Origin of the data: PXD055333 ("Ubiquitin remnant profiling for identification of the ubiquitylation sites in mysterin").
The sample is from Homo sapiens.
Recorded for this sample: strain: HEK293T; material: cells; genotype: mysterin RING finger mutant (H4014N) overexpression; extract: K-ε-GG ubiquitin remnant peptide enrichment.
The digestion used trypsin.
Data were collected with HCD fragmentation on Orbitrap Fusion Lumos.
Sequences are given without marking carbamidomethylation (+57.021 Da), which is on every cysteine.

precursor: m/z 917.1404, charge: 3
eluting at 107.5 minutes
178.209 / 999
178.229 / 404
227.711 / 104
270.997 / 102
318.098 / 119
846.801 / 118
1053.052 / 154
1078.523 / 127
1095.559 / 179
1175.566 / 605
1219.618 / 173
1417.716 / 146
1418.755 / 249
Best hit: LPFYDLLDELIK(gg)PTSLASDNSQR
Chance of being right: 0.60
Next best: none in contention
Peak labels: 1175.57 -> y11 | 1219.62 -> b10 | 1417.72 -> y12 | 1078.52 -> y10